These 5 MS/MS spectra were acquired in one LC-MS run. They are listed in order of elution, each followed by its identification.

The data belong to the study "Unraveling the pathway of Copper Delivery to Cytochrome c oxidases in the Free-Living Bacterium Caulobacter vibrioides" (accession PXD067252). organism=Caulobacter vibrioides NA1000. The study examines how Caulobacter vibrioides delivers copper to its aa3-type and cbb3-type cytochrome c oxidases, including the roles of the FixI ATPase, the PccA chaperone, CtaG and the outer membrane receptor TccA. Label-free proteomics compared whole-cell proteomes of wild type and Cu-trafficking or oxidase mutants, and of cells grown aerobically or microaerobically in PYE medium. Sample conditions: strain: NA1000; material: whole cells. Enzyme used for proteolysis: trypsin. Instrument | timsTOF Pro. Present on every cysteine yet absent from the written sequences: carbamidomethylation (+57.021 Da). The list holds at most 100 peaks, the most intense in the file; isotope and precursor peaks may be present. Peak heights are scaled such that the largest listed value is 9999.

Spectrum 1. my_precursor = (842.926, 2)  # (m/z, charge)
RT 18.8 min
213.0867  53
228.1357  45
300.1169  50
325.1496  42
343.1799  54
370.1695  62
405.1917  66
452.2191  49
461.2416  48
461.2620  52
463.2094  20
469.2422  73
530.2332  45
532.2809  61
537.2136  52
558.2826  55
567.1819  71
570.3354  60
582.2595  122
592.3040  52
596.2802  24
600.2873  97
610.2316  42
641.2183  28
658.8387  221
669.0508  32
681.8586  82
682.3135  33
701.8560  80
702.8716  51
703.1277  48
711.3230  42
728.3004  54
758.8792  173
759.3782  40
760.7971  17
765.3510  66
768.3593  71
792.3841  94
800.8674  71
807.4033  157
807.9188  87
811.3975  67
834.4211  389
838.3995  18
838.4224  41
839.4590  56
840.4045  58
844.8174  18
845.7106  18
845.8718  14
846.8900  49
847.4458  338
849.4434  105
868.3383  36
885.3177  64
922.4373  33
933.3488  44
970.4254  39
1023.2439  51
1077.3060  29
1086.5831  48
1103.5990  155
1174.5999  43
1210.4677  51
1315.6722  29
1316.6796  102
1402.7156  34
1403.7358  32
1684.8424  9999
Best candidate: APNSPDQKPAFAGQTR (0.90)
Annotated peaks:
461.2416 y4
532.2809 y5
847.4458 y8
1103.5990 y10
1315.6722 y12
1402.7156 y13
701.8560 y13²⁺
758.8792 y14²⁺
807.4033 y15²⁺
370.1695 b4
582.2595 b6
838.3995 b8
1086.5831 y10-NH3
834.4211 p-NH3²⁺
1684.8424 p
759.3782 y14²⁺ iso1

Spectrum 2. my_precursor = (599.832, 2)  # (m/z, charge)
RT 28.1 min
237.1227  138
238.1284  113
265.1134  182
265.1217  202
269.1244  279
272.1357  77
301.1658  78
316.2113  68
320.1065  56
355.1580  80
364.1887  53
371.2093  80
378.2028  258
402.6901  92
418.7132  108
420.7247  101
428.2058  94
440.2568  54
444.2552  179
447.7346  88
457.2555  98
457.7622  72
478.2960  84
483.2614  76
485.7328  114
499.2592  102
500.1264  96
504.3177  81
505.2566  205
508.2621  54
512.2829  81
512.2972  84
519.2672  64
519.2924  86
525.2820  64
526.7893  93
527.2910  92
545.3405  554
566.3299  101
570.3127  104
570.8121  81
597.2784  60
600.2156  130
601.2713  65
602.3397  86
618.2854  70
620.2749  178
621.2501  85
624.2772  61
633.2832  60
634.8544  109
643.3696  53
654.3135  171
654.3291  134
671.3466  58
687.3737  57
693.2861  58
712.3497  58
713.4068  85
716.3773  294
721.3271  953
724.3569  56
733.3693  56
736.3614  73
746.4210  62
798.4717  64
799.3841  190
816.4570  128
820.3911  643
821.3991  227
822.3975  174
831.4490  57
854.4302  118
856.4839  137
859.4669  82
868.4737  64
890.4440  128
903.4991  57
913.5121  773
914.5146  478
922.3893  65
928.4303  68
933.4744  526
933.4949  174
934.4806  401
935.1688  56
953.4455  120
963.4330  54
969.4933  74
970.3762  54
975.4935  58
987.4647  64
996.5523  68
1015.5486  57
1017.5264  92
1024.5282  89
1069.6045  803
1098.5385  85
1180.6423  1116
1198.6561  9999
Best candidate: ERPGVDLSGLR (0.99)
Annotated peaks:
545.3405 y5
816.4570 y8
913.5121 y9
457.2555 y9²⁺
1069.6045 y10
654.3135 b6
854.4302 b8
1024.5282 b10
371.2093 y7-H2O²⁺
526.7893 y10-NH3²⁺
269.1244 b2-NH3
418.7132 b8-H2O²⁺
1198.6561 p
527.2910 y10-NH3²⁺ iso1
914.5146 y9 iso1
Probably mixed in: TYIVTDACVR [z=2] - b3 378.2028, y4 505.2566, y6 721.3271, y7 820.3911, y8 933.4744

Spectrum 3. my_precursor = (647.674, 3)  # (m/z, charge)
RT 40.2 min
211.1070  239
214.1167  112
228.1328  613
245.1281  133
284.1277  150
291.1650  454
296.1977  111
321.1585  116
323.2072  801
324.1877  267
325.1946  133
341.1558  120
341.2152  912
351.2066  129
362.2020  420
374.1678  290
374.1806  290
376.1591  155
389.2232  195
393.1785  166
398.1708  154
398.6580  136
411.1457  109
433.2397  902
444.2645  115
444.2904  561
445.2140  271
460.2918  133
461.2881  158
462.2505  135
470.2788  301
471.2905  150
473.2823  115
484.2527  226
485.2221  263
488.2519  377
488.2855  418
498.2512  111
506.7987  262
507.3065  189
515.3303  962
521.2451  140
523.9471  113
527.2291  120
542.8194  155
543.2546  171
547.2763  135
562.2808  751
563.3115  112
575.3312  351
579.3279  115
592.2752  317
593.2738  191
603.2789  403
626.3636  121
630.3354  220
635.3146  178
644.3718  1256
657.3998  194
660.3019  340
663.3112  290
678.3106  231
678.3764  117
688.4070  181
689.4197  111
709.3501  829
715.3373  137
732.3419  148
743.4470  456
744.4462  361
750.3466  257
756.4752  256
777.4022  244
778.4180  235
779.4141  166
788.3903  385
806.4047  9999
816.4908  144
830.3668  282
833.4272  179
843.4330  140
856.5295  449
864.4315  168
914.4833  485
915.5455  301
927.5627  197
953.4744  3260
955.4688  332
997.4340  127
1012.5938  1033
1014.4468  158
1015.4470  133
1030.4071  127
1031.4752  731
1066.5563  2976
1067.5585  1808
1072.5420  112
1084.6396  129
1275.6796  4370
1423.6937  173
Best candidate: LNQQSSGDPSALVEAVVAR (0.90)
Annotated peaks:
444.2904 y4
515.3303 y5
644.3718 y6
743.4470 y7
856.5295 y8
927.5627 y9
228.1328 b2
484.2527 b4
715.3373 b7
830.3668 b8
1014.4468 b10
626.3636 y6-H2O
211.1070 b2-NH3
997.4340 b10-NH3
744.4462 y7 iso1
1015.4470 b10 iso1
Probably mixed in: QVLFPFEAASGK [z=2] - y3 291.1650, y4 362.2020, y5 433.2397, b4 488.2855, y6 562.2808, y7 709.3501, y8 806.4047, y9 953.4744, y10 1066.5563

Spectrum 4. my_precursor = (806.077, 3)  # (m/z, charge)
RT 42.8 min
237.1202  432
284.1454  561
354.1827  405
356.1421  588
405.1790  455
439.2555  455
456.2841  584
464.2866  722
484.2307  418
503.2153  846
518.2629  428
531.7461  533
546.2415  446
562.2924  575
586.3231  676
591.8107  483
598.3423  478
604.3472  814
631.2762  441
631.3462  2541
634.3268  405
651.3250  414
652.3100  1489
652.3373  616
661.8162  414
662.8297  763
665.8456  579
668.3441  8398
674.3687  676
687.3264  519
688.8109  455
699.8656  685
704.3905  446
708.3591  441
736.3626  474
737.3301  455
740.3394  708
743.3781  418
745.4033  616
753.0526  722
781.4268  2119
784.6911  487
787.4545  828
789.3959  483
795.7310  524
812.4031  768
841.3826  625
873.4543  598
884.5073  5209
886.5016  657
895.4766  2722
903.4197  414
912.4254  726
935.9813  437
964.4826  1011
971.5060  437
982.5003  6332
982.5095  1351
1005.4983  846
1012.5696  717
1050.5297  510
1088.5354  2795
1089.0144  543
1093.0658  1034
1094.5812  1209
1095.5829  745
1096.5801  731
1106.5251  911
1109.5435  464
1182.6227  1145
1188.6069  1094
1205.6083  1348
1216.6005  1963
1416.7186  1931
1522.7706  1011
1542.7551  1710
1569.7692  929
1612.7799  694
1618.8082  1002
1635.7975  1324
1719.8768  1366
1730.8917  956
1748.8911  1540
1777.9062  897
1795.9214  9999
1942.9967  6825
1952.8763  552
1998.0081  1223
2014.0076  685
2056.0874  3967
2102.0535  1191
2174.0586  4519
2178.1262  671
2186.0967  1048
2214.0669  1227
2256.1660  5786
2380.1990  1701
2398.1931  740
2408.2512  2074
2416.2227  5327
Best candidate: LKPEEFQGGTFSISNLGM[+15.9949]FGIK (0.90)
Annotated peaks:
464.2866 y4
668.3441 y6
781.4268 y7
895.4766 y8
982.5003 y9
1182.6227 y11
591.8107 y11²⁺
1635.7975 b15
1748.8911 b16
604.3472 y6-CH4SO
651.3250 y6-NH3
964.4826 y9-H2O
1216.6005 b11-H2O
652.3100 b12-H2O²⁺
1416.7186 b13-H2O
1730.8917 b16-H2O
2416.2227 p
405.1790 int(EFQ)
503.2153 int(PEEF)
631.2762 int(PEEFQ)

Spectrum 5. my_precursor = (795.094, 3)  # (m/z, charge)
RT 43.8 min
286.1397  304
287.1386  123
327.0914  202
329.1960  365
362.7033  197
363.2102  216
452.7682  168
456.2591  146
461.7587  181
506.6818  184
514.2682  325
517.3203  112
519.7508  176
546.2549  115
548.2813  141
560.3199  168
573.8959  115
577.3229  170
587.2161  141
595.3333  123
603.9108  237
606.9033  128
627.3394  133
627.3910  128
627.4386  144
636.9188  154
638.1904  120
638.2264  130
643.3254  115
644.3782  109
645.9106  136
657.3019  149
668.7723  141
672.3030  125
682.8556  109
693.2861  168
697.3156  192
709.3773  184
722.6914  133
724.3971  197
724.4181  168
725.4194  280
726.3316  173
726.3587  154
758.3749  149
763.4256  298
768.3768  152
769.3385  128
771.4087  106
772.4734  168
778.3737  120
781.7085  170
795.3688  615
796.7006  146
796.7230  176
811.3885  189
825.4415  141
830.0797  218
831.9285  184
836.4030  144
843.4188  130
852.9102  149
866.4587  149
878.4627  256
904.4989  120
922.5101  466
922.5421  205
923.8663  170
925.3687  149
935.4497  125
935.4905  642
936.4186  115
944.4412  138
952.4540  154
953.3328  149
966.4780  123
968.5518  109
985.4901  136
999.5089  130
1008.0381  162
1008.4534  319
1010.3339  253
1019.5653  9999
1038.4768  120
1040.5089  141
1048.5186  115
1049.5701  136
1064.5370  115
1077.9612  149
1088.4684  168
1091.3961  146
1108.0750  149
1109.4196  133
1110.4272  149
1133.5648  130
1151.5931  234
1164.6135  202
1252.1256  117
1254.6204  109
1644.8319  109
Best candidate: LTPYNTYLIDGLPPTPIANPGR (0.90)
Annotated peaks:
329.1960 y3
514.2682 y5
724.4181 y7
362.7033 y7²⁺
825.4415 y8
922.5101 y9
461.7587 y9²⁺
1019.5653 y10
595.3333 y12²⁺
709.3773 y14²⁺
966.4780 b8
904.4989 y9-H2O
286.1397 int(IDG)